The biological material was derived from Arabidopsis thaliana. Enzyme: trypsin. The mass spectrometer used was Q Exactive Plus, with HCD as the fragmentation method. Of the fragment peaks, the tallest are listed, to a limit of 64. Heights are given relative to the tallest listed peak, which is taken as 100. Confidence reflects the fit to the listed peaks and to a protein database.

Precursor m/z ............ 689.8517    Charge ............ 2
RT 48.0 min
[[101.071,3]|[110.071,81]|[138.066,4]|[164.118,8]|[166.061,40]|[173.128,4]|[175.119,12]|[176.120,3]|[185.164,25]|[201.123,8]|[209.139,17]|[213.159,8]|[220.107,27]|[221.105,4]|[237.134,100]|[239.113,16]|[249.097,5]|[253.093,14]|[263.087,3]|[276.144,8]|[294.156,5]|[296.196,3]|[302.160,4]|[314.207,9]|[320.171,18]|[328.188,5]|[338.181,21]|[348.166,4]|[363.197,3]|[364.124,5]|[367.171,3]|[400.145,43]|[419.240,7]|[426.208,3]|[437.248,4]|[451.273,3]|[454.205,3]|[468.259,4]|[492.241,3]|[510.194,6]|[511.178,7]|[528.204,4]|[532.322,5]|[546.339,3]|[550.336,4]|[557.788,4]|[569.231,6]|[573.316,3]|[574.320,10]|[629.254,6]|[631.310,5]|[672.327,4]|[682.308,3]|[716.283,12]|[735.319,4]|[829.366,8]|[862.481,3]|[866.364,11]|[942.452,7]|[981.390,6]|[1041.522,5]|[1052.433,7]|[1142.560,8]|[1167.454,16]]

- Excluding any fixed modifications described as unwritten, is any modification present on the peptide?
  No modifications to list.

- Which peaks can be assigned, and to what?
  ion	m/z
y2	263.087
y3	400.145
y4	528.204
y5	629.254
y6	716.283
y7	829.366
y8	942.452
y9	1041.522
y10	1142.560
b2	237.134
b3	338.181
b4	437.248
b5	550.336
y4-H2O	510.194
y4-NH3	511.178
y11-H2O^2	631.310
b3-H2O	320.171
b4-H2O	419.240
b5-H2O	532.322
a2	209.139
int TV-CO	173.128
int VL-CO	185.164
int TV	201.123
int VL	213.159
int HT	239.113
int HD	253.093
int TVL-H2O	296.196
int TVL	314.207
int TQH	367.171
int STQH	454.205
Imm-Q	101.071
Imm-H	110.071

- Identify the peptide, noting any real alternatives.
  - VHTVLISTQHDE (high, 99%)

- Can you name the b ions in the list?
  b2, b3, b4 and b5.

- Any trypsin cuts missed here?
  No site was missed.

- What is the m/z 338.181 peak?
  The ion b3 accounts for m/z 338.181: the first 3 residues (VHT), charge 1+.

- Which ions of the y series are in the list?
  y2, y3, y4, y5, y6, y7, y8, y9 and y10.